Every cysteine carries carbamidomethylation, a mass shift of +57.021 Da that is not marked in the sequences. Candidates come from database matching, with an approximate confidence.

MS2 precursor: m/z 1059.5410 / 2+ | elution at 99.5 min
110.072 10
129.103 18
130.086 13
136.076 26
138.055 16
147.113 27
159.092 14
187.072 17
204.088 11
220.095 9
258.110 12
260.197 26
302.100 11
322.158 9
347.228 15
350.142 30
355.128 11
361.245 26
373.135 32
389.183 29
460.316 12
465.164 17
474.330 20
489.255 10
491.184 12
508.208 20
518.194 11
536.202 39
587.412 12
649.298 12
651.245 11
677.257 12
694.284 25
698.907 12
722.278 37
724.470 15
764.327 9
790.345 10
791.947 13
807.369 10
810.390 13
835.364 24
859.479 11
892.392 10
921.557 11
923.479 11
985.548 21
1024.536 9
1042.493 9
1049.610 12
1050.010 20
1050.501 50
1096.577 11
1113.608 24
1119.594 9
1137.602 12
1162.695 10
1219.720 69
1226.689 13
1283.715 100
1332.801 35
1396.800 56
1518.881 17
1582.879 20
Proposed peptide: ADGEYWLGLQNM[+15.9949]HLLTLK
Posterior probability: 99%
Elemental formula: C96H148N24O28S | Theoretical neutral mass: 2117.0616 Da | Mass error: +2.8 ppm | Explained intensity: 71% | Bonds covered: 14 of 17 | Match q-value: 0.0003 | Neutral mass: 2117.067 Da
Peak labels:
y11 1283.715
y11-CH4SO 1219.720
y12 1396.800
b5 536.202
b6 722.278
y12-CH4SO 1332.801
b4 373.135
y1 147.113
y3 361.245
imm Y 136.076
y2 260.197
a6 694.284
b7 835.364
y9 1113.608
y8 985.548
a5 508.208
y4 474.330
y13 1582.879
y1-H2O 129.103
b2 187.072
internal DGEY 465.164
y13-CH4SO 1518.881
y6 724.470
imm W 159.092
y10 1226.689
y13^2 791.947
y1-NH3 130.086
y5 587.412
y12^2 698.907
y9-CH4SO 1049.610
b4-H2O 355.128
y8-CH4SO 921.557
b5-H2O 518.194
internal DGE 302.100
y9-NH3 1096.577
y10-CH4SO 1162.695
b8 892.392
imm H 110.072
a7 807.369

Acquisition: Protease used: trypsin. Note that the instrument was Q Exactive.